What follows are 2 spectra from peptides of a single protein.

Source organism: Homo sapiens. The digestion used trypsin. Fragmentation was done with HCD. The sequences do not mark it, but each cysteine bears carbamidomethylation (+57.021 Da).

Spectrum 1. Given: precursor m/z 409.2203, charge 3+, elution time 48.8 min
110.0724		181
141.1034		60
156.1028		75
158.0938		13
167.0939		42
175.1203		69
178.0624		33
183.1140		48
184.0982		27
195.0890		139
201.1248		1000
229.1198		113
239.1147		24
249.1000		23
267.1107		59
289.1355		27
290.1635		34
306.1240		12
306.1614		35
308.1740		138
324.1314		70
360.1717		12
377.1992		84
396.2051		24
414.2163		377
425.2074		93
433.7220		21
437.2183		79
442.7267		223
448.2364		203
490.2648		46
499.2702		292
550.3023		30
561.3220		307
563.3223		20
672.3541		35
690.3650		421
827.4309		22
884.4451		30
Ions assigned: y1+ +R = 175.1203, y2+ +M = 306.1614, y3+ +A = 377.1992, y4+ +A = 448.2364, y5+ +L = 561.3220, y6+ +E = 690.3650, y7+ +H = 827.4309, y7++ = 414.2163, y8+ +G = 884.4451, y8++ = 442.7267, y9++ +L = 499.2702, b2+ +DI = 229.1198, y1-NH3+ = 158.0938, y2-NH3+ = 289.1355, y3-NH3+ = 360.1717, y6-H2O+ = 672.3541, y8-H2O++ = 433.7220, y9-H2O++ = 490.2648, a2+ = 201.1248, int(GH-CO) = 167.0939, int(GH) = 195.0890, int(HE-CO) = 239.1147, int(HE-H2O) = 249.1000, int(HE) = 267.1107, int(GHE-H2O) = 306.1240, int(LGH) = 308.1740, int(GHE) = 324.1314, int(LGHE) = 437.2183, imm(H) = 110.0724
Candidate: DILGHELAAMR (confident)

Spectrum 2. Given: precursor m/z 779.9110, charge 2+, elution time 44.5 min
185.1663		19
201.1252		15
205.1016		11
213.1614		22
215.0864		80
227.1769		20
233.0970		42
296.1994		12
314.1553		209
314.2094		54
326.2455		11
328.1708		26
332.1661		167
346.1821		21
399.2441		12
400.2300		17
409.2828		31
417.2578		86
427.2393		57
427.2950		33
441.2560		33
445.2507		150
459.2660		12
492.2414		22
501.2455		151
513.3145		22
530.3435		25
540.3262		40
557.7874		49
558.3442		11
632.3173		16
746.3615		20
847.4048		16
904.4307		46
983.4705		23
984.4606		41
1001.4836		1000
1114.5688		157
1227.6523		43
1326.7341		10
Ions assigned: y5+ = 632.3173, y6+ +N = 746.3615, y7+ +T = 847.4048, y8+ +G = 904.4307, y9+ +P = 1001.4836, y9++ = 501.2455, y10+ +L = 1114.5688, y10++ = 557.7874, y11+ +I = 1227.6523, y12+ +V = 1326.7341, b2+ +MT = 233.0970, b3+ +V = 332.1661, b4+ +I = 445.2507, y9-H2O+ = 983.4705, y9-NH3+ = 984.4606, y9-H2O++ = 492.2414, b2-H2O+ = 215.0864, b3-H2O+ = 314.1553, b4-H2O+ = 427.2393, b5-H2O+ = 540.3262, a2+ = 205.1016, a4+ = 417.2578, int(VI-CO) = 185.1663, int(TV) = 201.1252, int(VI) = 213.1614, int(IL) = 227.1769, int(TVI-H2O) = 296.1994, int(TVI) = 314.2094, int(VIL) = 326.2455, int(TVIL) = 427.2950
Candidate: MTVILPGTNSQNQR (confident)

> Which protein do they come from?
Tubby-related protein 2 (TULP2, O00295).

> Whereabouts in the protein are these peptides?
DILGHELAAMR (11-21), MTVILPGTNSQNQR (405-418).

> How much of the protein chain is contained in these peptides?
They cover 5% of the protein, 25 of its 520 residues.